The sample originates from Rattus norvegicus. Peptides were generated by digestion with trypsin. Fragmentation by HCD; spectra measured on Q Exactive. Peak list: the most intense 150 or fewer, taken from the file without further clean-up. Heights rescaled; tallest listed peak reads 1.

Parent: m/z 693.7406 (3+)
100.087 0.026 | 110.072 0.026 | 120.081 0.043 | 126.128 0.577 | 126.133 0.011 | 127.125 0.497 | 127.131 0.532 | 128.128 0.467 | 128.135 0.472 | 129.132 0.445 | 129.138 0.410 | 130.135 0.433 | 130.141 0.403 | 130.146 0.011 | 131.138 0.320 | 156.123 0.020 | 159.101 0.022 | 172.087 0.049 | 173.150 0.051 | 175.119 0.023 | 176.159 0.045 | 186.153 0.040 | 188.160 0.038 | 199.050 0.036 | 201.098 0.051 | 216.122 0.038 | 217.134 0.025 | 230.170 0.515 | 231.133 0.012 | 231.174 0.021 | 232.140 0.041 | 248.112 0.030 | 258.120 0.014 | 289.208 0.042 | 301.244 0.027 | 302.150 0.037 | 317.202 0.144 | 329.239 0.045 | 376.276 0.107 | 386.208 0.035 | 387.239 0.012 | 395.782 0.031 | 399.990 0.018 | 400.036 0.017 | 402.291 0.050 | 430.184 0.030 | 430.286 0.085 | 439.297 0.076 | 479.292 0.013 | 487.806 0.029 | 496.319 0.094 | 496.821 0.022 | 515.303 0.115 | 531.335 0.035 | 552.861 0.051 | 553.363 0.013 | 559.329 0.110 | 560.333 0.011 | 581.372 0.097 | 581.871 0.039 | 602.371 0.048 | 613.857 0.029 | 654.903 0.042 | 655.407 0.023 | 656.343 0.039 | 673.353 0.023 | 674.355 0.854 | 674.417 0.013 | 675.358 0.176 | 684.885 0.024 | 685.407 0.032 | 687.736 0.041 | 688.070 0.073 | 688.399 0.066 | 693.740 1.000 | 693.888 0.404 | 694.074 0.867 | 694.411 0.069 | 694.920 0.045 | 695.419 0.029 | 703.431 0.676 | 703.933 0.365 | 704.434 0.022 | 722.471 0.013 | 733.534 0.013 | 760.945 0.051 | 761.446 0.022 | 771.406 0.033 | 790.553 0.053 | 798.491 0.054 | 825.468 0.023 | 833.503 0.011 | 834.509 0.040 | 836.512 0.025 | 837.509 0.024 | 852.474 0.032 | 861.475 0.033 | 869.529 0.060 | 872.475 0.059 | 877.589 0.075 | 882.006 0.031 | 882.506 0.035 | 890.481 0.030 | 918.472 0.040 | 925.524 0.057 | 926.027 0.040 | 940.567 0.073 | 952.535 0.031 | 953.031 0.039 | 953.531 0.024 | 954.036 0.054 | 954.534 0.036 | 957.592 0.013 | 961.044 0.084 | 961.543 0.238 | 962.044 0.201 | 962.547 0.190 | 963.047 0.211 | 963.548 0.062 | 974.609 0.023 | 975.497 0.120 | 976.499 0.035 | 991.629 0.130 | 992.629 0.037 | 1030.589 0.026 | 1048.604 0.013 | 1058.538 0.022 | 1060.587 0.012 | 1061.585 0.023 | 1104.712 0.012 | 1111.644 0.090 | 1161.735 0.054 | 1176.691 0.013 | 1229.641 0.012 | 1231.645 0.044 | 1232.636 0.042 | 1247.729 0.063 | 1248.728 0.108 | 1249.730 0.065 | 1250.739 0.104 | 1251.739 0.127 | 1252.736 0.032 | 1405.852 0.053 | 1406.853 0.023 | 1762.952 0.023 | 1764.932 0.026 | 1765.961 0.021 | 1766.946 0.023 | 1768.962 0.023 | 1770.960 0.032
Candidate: (tmt)-SLEDPFGINSGK(tmt)K(tmt), probability 0.99
Formula: C85[13C]12H158N19[15N]3O27
Calculated monoisotopic mass: 2078.1980 Da
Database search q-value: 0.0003
Source protein: Integrin alpha-1 (Itga1, P18614)
Precursor neutral mass: 2078.200 Da
Peak labels: y1 (376.276) | y2 (733.534) | y3 (790.553) | y3 2+ (395.782) | y4 (877.589) | y4 2+ (439.297) | y5 (991.629) | y5 2+ (496.319) | y6 (1104.712) | y6 2+ (552.861) | y7 (1161.735) | y7 2+ (581.372) | y8 2+ (654.903) | y9 (1405.852) | y9 2+ (703.431) | y10 2+ (760.945) | y11 2+ (825.468) | y12 2+ (882.006) | b1 (317.202) | b2 (430.286) | b3 (559.329) | b4 (674.355) | b5 (771.406) | b6 (918.472) | b7 (975.497) | b12 2+ (852.474) | y5-NH3 (974.609) | y5-NH3 2+ (487.806) | b4-H2O (656.343) | a1 (289.208) | a2 (402.291) | a3 (531.335) | a6 (890.481) | precursor-H2O 3+ (687.736) | precursor-NH3 3+ (688.070) | precursor 3+ (693.740) | int PFG (302.150) | F immonium (120.081) | cleaved tag (230.170) | tag reporter (126.128) | tag reporter (126.133) | tag reporter (127.125) | tag reporter (127.131) | tag reporter (128.128) | tag reporter (128.135) | tag reporter (129.132) | tag reporter (129.138) | tag reporter (130.135) | tag reporter (130.141) | tag reporter (130.146) | tag reporter (131.138) | cleaved tag isotope (231.174) | y5 2+ isotope (496.821) | y6 2+ isotope (553.363) | b3 isotope (560.333) | y7 2+ isotope (581.871) | y8 2+ isotope (655.407) | b4 isotope (675.358) | precursor-NH3 3+ isotope (688.399) | precursor 3+ isotope (694.074) | precursor 3+ 2nd isotope (694.411) | y9 2+ isotope (703.933) | y9 2+ 2nd isotope (704.434) | y10 2+ isotope (761.446) | y12 2+ isotope (882.506) | b7 isotope (976.499) | y5 isotope (992.629) | y9 isotope (1406.853)